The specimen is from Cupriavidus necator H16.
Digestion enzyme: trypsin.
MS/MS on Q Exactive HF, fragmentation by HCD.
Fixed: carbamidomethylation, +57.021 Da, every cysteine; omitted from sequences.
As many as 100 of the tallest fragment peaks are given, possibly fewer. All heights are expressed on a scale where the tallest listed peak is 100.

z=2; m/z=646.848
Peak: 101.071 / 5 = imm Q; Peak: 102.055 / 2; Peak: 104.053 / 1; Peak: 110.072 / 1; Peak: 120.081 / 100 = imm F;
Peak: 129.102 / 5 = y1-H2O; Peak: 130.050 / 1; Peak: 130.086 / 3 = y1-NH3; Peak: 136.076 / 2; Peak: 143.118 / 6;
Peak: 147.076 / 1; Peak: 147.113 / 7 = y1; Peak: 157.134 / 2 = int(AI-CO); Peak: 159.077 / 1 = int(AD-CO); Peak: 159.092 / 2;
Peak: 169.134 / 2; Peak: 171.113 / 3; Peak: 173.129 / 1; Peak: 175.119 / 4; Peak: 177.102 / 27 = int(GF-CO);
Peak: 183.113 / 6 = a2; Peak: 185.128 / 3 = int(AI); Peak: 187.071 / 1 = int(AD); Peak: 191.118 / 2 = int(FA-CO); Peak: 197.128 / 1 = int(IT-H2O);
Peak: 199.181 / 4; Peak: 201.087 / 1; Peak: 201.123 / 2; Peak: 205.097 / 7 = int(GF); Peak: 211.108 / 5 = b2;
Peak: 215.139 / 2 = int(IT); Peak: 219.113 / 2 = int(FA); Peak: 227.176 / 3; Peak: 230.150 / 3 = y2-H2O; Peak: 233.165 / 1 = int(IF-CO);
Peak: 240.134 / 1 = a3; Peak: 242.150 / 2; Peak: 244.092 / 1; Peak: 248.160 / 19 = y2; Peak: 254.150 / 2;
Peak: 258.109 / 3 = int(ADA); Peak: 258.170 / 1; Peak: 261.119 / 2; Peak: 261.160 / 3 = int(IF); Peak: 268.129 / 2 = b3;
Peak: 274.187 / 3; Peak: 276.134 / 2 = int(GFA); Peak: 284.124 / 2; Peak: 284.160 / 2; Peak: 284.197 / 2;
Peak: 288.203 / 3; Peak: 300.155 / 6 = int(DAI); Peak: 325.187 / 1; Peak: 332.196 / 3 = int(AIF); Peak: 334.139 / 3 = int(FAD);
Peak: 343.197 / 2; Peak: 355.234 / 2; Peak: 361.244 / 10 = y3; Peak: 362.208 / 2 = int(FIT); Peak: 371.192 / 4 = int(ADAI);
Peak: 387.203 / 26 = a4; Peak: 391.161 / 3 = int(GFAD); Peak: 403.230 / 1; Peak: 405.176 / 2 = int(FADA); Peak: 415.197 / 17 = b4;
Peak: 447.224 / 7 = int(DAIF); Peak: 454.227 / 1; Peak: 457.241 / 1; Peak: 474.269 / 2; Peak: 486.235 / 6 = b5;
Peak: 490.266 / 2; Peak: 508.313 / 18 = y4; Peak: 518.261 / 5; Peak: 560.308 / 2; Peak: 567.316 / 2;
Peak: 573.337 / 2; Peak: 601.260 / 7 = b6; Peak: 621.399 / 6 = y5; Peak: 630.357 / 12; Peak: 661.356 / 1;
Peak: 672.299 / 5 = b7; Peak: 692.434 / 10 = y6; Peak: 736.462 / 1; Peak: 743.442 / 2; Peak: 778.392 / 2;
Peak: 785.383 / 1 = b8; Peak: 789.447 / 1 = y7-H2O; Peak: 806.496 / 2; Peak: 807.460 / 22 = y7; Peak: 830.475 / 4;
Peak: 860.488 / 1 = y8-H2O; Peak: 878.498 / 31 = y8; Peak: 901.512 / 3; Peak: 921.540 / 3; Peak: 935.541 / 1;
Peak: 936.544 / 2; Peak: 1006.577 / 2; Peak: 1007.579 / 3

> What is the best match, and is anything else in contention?
(-17.03)-QVGFADAIFITK (99%)

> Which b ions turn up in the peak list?
b2, b3, b4, b5, b6, b7 and b8.

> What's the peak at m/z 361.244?
m/z: 361.244 | Ion: y3 | Description: the last 3 residues (ITK), charge 1+